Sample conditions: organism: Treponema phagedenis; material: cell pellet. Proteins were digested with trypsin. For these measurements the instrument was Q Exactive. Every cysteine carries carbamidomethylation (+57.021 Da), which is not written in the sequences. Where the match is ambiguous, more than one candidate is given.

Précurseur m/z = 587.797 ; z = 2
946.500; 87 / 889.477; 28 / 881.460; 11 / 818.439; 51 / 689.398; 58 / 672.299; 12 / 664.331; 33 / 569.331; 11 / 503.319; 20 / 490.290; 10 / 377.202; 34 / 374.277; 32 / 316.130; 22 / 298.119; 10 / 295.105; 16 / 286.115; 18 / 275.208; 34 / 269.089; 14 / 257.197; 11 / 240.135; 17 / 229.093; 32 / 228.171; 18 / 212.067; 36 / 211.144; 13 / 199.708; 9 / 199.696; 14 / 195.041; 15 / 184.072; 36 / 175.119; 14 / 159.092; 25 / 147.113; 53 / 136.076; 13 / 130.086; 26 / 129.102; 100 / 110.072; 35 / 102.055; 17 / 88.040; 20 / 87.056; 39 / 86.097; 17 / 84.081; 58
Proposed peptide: NNGAEWEVKK
Chance of being right: 0.99
Modifications: none | Elemental formula: C51H79N15O17 | Calculated monoisotopic mass: 1173.5778 Da | Explained intensity: 71% | Backbone bonds with an ion: 8 of 9 | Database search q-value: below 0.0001 | Source protein: FG-GAP repeat protein (FUT82_11210, A0A0B7GQC8) | Protein positions: 96-105 | Precursor neutral mass: 1173.579 Da | Order taken from the database: none
Fragment assignments: 84.081 [Imm-K-NH3], 87.056 [a1], 102.055 [Imm-E], 129.102 [y1-H2O], 130.086 [y1-NH3], 147.113 [y1], 159.092 [Imm-W], 212.067 [b2-NH3], 228.171 [internal VK], 229.093 [b2], 257.197 [y2-H2O], 269.089 [b3-NH3], 275.208 [y2], 286.115 [b3], 298.119 [internal EW-H2O], 316.130 [internal EW], 374.277 [y3], 503.319 [y4], 689.398 [y5], 818.439 [y6], 889.477 [y7], 946.500 [y8]